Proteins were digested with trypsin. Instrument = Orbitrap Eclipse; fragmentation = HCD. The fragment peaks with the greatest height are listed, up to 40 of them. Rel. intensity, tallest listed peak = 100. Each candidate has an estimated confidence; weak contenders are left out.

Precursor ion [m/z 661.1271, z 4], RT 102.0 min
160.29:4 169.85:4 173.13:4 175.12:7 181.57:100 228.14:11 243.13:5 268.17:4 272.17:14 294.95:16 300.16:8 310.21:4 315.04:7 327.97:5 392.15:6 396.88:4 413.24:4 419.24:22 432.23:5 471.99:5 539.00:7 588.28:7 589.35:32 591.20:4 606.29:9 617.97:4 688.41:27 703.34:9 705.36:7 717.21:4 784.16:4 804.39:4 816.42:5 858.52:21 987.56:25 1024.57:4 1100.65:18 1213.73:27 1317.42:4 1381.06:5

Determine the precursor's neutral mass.
M = (m/z − 1.00728) × 4 = 2640.479 Da.

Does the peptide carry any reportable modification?
Yes (acetylation on K18 and acetylation on K20).

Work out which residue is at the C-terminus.
R (arginine).

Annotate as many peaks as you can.
mz,ion
175.12,y1+
228.14,b2+
243.13,int. LE
268.17,int. GPL
272.17,y2+
300.16,int. EK[Acetyl]
310.21,int. PLV
413.24,int. LEK[Acetyl]
419.24,y3+
588.28,b5-H2O+
589.35,y4+
606.29,b5+
688.41,y5+
705.36,b6+
858.52,y6+
987.56,y7+
1100.65,y8+
1213.73,y9+

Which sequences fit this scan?
LNYNTVSGVNGPLVILEK[Acetyl]VK[Acetyl]FPR, fairly high

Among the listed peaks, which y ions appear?
y1, y2, y3, y4, y5, y6, y7, y8 and y9.

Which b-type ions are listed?
b2, b5 and b6.

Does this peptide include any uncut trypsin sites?
None were missed.

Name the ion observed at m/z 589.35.
Identity of m/z 589.35: y4+ - the last 4 residues (KFPR), charge 1+.